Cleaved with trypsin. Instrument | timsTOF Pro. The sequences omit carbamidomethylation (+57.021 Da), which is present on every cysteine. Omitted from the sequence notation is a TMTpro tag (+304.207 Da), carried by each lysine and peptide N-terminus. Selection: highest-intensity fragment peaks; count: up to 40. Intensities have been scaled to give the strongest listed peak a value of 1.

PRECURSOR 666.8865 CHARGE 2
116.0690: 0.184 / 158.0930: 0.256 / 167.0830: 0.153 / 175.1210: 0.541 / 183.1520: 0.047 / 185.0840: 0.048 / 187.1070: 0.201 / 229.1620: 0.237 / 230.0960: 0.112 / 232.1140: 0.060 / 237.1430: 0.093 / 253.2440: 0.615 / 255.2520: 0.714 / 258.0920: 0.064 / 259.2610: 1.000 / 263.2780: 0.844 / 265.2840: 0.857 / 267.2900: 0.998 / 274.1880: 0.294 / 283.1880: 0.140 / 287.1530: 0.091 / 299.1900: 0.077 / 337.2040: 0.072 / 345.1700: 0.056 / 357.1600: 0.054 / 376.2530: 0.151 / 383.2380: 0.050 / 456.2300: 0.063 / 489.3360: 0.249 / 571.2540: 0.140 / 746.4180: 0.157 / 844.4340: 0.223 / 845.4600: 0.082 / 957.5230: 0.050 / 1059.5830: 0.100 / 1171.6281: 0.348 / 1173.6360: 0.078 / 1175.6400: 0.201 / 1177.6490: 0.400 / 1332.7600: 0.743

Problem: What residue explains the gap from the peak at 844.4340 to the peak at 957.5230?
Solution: That is a gap of 113.0890, so it matches leucine or isoleucine (L/I) (residue mass 113.0841).

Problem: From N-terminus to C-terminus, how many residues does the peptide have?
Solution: The peptide has 9 residues.

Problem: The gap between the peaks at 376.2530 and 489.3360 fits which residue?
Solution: With a residue mass of 113.0841, leucine or isoleucine (L/I) matches the gap of 113.0830.

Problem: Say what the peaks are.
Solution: 175.1210 is y1 +R, 274.1880 is y2 +V, 844.4340 is y7, 957.5230 is y8 +L, 376.2530 is b1 +A, 489.3360 is b2 +L, 746.4180 is b4 +PC, 1059.5830 is b7 +VVD, 158.0930 is y1-NH3, 1332.7600 is precursor

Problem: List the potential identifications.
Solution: ALPCVVDVR 0.99

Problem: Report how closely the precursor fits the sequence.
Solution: Calculation gives m/z 666.8851, hence an error of +2.1 ppm.